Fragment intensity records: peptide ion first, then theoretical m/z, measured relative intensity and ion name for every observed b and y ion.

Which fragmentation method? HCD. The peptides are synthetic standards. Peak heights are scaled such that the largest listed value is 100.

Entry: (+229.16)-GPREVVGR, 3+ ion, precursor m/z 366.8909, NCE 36
175.119	100	y_1
232.140	23	y_2
270.676	14	b_3²⁺
287.192	36	b_1
331.209	39	y_3
335.198	16	b_4²⁺
384.244	5	b_2
384.732	12	b_5²⁺
406.741	10	y_7²⁺
430.277	24	y_4
434.266	4	b_6²⁺
559.320	23	y_5

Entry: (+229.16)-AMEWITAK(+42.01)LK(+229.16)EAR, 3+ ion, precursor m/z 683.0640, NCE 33
175.119	34	y_1
246.156	100	y_2
301.207	23	b_1
423.274	7	y_5²⁺
432.248	13	b_2
543.845	7	y_7²⁺
561.290	34	b_3
594.369	16	y_8²⁺
650.911	6	y_9²⁺
732.457	10	y_4
743.951	24	y_10²⁺
747.370	38	b_4
808.472	13	y_11²⁺
836.997	11	b_10²⁺
845.541	9	y_5
860.454	14	b_5
873.992	13	y_12²⁺
901.518	48	b_11²⁺
937.036	26	b_12²⁺
1015.646	8	y_6
1086.683	6	y_7
1187.731	8	y_8

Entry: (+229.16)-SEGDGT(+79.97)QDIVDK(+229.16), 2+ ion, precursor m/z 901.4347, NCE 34
317.202	15	b_1
376.276	100	y_1
446.245	24	b_2
491.303	23	y_2
503.266	5	b_3
590.371	18	y_3
618.293	54	b_4
675.315	9	b_5
703.455	24	y_4
818.482	10	y_5
946.541	12	y_6
1184.576	3	y_8
1426.594	3	b_11

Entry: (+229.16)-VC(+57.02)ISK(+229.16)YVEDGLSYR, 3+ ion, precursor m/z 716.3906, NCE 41
175.119	31	y_1
329.239	21	b_1
338.182	4	y_2
425.214	5	y_3
489.269	21	b_2
523.825	15	b_5²⁺
538.298	2	y_4
595.320	100	y_5
602.353	16	b_3
605.357	19	b_6²⁺
654.891	10	b_7²⁺
689.385	7	b_4
710.347	15	y_6
719.412	10	b_8²⁺
729.893	2	y_10²⁺
773.409	8	y_11²⁺
776.926	30	b_9²⁺
805.437	21	b_10²⁺
829.951	6	y_12²⁺
839.389	10	y_7
861.979	6	b_11²⁺
905.495	4	b_12²⁺
909.966	12	y_13²⁺
938.458	10	y_8
987.026	6	b_13²⁺
1101.521	10	y_9
1545.811	3	y_11

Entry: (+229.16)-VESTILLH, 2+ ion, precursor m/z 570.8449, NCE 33
156.077	100	y_1
269.161	29	y_2
329.239	10	b_1
382.245	6	y_3
458.281	12	b_2
545.313	2	b_3
646.361	24	b_4
759.445	52	b_5
872.529	71	b_6
985.613	38	b_7

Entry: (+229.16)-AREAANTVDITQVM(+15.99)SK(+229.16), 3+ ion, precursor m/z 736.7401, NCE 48
229.158	5	b_2²⁺
293.679	8	b_3²⁺
301.207	11	b_1
329.198	6	b_4²⁺
364.716	6	b_5²⁺
376.276	41	y_1
421.738	30	b_6²⁺
457.308	6	b_2
463.308	44	y_2
472.262	29	b_7²⁺
521.796	10	b_8²⁺
579.309	100	b_9²⁺
586.351	4	b_3
610.343	5	y_3
635.851	2	b_10²⁺
657.388	4	b_4
686.375	3	b_11²⁺
709.412	2	y_4
728.425	6	b_5
842.468	11	b_6
943.516	6	b_7
1042.584	2	b_8
1157.611	19	b_9

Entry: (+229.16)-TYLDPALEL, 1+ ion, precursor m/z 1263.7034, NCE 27
331.218	3	b_1
494.281	6	b_2
542.318	4	y_5
607.365	11	b_3
722.392	100	b_4
819.445	2	b_5
890.482	9	b_6
1003.566	12	b_7
1132.609	14	b_8

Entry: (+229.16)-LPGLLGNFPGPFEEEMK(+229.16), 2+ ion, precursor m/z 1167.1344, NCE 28
343.254	72	b_1
376.276	12	y_1
440.307	2	b_2
497.328	3	b_3
507.316	13	y_2
610.413	16	b_4
636.359	9	y_3
646.823	4	y_9²⁺
720.358	2	y_10²⁺
723.497	23	b_5
765.401	8	y_4
780.518	5	b_6
862.432	1	y_13²⁺
894.561	15	b_7
996.011	100	y_16²⁺
1041.629	40	b_8
1138.565	8	y_7
1195.587	6	y_8
1292.639	62	y_9
1439.708	10	y_10
1553.751	4	y_11
1568.867	1	b_13
1610.772	11	y_12
1723.856	3	y_13
1991.015	8	y_16

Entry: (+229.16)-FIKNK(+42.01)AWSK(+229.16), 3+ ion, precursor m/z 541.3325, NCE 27
325.197	6	y_3²⁺
376.276	56	y_1
445.768	4	y_5²⁺
451.787	43	b_5²⁺
463.308	69	y_2
487.305	34	b_6²⁺
566.837	5	y_7²⁺
580.345	10	b_7²⁺
618.418	17	b_3
623.861	5	b_8²⁺
649.387	100	y_3
720.424	60	y_4
732.461	15	b_4
973.603	8	b_6